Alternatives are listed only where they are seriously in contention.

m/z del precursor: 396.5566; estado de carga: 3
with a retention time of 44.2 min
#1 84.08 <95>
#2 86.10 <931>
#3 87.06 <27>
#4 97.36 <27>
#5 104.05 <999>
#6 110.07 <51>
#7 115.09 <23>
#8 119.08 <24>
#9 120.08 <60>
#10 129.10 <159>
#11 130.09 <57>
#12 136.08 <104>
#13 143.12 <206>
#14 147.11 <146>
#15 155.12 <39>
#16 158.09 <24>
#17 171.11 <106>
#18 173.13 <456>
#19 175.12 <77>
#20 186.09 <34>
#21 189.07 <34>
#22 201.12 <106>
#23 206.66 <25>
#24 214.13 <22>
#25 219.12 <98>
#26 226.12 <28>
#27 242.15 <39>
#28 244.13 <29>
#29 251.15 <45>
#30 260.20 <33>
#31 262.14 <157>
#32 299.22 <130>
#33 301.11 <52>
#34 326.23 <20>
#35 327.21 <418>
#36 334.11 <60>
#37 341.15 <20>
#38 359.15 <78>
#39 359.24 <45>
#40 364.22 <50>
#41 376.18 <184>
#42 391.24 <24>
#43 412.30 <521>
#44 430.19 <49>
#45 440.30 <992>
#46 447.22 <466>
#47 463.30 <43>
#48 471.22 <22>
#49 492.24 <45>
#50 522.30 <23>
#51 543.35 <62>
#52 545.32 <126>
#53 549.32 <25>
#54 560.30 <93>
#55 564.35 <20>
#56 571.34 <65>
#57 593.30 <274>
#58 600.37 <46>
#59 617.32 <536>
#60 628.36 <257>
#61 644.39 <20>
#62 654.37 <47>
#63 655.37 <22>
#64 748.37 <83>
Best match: RGLIMGLANDK
ID confidence: 0.99
Modified residues: none
Theoretical neutral mass: 1186.6492 Da
Share of listed intensity explained: 77%
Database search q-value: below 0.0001
Organism: Paracoccus denitrificans
Measured neutral mass: 1186.648 Da
Order not fixed by the main ion series: R1-G2
Peaks accounted for: immonium K-NH3 = 84.08 | immonium L/I = 86.10 | immonium N = 87.06 | immonium M = 104.05 | y1-H2O = 129.10 | y1-NH3 = 130.09 | internal GL-CO = 143.12 | y1 = 147.11 | internal AN-CO = 158.09 | internal GL = 171.11 | internal AN = 186.09 | internal MG = 189.07 | b2 = 214.13 | internal GLA = 242.15 | y2-H2O = 244.13 | y2 = 262.14 | a3 = 299.22 | internal AND = 301.11 | b3 = 327.21 | y3-NH3 = 359.15 | y3 = 376.18 | a4 = 412.30 | y4-NH3 = 430.19 | b4 = 440.30 | y4 = 447.22 | a5 = 543.35 | y5 = 560.30 | b5 = 571.34 | y6 = 617.32 | b6 = 628.36 | y7 = 748.37

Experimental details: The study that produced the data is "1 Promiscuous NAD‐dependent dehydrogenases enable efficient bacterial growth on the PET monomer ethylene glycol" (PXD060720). The specimen is from Paracoccus denitrificans SD1. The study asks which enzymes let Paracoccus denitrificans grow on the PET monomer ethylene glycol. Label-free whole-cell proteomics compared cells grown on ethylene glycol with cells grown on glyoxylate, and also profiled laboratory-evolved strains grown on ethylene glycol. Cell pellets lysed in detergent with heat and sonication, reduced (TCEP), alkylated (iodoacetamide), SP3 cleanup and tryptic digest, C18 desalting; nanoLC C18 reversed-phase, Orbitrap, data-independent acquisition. Sample conditions: material: cells. Cleaved with trypsin. Setup: Orbitrap Exploris 480, HCD.